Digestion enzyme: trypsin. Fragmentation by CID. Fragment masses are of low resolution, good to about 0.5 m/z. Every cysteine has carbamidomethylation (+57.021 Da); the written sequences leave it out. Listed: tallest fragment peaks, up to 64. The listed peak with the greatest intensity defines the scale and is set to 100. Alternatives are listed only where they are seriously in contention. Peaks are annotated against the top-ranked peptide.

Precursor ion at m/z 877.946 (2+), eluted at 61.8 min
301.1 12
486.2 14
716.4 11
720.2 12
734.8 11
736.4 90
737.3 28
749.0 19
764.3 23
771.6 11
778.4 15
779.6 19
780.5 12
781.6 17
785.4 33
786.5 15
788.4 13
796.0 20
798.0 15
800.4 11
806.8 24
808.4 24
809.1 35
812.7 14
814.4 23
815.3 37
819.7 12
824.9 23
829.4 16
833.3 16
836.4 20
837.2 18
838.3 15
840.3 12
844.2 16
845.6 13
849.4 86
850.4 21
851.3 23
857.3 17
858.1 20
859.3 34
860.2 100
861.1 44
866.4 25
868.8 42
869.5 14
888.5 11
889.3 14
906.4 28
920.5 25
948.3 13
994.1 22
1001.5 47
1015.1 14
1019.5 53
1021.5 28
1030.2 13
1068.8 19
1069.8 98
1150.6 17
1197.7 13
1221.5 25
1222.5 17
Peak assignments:
  736.4 y6+
  849.4 y7+
  1019.5 b10+
  1001.5 b10-H2O+
  868.8 precursor-H2O++
  737.3 y6+ M+1
  1021.5 y9+
  906.4 b9+
  920.5 y8+
  1221.5 y11+
  850.4 y7+ M+1
  1222.5 y11+ M+1
  1150.6 y10+
  1197.7 b12-H2O+
  888.5 b9-H2O+
  716.4 b7-H2O+
Shortlist: {"VYSLAAETALPVDDYK": "fairly confident"}
Molecular formula: C80H123N17O27; Calculated mass: 1753.8774 Da; Matched intensity: 34%; Cleavages seen: 6 of 15; Order not fixed by the main ion series: V1-A5, P11-K16